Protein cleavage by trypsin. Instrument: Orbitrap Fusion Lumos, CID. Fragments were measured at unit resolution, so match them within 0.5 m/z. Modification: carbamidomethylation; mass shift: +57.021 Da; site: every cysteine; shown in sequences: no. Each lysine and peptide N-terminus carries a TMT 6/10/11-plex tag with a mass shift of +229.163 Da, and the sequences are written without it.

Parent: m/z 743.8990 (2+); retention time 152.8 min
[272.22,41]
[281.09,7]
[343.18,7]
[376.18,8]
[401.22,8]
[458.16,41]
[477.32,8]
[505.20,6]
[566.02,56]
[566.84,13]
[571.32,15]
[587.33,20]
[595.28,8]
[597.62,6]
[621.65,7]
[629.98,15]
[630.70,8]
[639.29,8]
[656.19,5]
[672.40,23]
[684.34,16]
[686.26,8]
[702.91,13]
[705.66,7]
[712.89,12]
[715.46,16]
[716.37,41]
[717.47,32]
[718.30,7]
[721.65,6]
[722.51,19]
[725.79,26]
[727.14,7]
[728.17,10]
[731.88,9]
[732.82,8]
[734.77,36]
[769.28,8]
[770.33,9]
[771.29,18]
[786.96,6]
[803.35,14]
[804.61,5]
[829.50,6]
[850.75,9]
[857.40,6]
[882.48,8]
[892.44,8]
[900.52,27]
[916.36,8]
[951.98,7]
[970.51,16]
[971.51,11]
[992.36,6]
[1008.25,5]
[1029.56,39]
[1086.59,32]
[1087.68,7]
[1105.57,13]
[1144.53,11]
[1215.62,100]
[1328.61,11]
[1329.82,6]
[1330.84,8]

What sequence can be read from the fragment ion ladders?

In neutral form, the 2+ precursor at m/z 743.8990 has a mass of 1485.783 Da.

y ladder (C-terminus first), start = water + proton (19.018):
y2 272.22: +253.20 = a gap that fits P + R (order open)
y3 401.22: +129.00 = E
y ion 587.33: +186.11 = a gap that fits W, or A + D, or E + G, or S + V (order open)
y ion 716.37: +129.04 = E
y ion 803.35: +86.98 = S
y ion 916.36: +113.01 = L/I
y ion 1029.56: +113.20 = L/I
y ion 1144.53: +114.97 = D
What is left from the last y ion to MH+: 342.26 = L/I with the terminal +229.16

For the b series, read from the N-terminus and start from a proton (1.007):
b1 343.18: +342.17 = L/I with the terminal +229.16
b2 458.16: +114.98 = D
b3 571.32: +113.16 = L/I
b4 684.34: +113.02 = L/I
b6 900.52: +216.18 = a gap that fits D + T, or E + S (order open)
b ion 1086.59: +186.07 = a gap that fits W, or A + D, or E + G, or S + V (order open)
b ion 1215.62: +129.03 = E
Going from the last b ion to the whole peptide (MH+ minus water): 253.16 = a gap that fits P + R (order open)

Together the steps give LDLLSE[gap 186.07]E[gap 253.20], with each open stretch written as its mass. L stands for leucine or isoleucine, which have the same mass.

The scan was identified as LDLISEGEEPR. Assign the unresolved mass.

The gap of 186.07 is GE, calculated 186.064.
The gap of 253.20 is PR, calculated 253.154.
The peptide's calculated mass is 1485.788 Da.

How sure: very high, 99%
Fragment annotation: 272.22 = y2, 401.22 = y3, 587.33 = y5, 716.37 = y6, 803.35 = y7, 916.36 = y8, 1029.56 = y9, 1144.53 = y10, 343.18 = b1, 458.16 = b2, 571.32 = b3, 684.34 = b4, 900.52 = b6, 1086.59 = b8, 1215.62 = b9, 882.48 = b6-H2O, 734.77 = precursor-H2O^2, 1087.68 = b8+i